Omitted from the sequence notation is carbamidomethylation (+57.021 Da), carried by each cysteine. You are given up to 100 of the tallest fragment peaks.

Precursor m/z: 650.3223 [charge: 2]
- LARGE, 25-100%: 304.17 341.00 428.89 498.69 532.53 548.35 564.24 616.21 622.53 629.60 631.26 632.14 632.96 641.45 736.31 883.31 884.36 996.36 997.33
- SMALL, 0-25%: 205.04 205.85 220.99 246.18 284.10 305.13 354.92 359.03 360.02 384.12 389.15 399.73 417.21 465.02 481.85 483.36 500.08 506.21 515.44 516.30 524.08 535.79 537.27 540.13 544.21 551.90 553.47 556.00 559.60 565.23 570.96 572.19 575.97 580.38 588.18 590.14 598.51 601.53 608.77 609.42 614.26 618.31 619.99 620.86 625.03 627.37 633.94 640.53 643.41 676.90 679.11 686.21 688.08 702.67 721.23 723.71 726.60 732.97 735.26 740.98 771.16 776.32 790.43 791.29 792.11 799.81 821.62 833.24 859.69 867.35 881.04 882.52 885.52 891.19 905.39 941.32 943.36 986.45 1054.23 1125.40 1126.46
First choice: GFVLM(+15.99)DDFLAR (prob. 0.99)
Mods: oxidation on M5 | Elemental formula: C59H90N14O17S | Monoisotopic mass: 1298.6329 Da | Precursor error: -2.2 ppm | Explained intensity: 38% | Cleavages seen: 8 of 10 | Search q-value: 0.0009 | Residues whose order the peaks leave open: G1-F2
Matched peaks: 246.18 y2; 359.03 y3; 506.21 y4; 736.31 y6; 883.31 y7; 996.36 y8; 498.69 y8++; 548.35 y9++; 205.04 b2; 304.17 b3; 417.21 b4; 564.24 b5; 941.32 b8; 1125.40 b10; 776.32 b7-H2O; 389.15 a4; 641.45 parent-H2O++; 360.02 y3 isotope; 565.23 b5 isotope; 884.36 y7 isotope; 997.33 y8 isotope; 1126.46 b10 isotope

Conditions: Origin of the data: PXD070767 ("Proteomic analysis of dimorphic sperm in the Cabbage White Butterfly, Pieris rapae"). The sample is from Pieris rapae rapae. Sperm from ejaculatory duct separated by panning in PBS with protease inhibitor, pelleted; tryptic peptides on 50 cm PepMap C18, 240 min gradient, Orbitrap Fusion Lumos DDA positive mode, CID MS2; label-free quantification in Proteome Discoverer 2.4. Experimental condition: health: wild-caught adult male. Digested with trypsin. Fragment spectra were generated by CID and measured on Orbitrap Fusion Lumos. Fragments were measured at unit resolution, so match them within 0.5 m/z.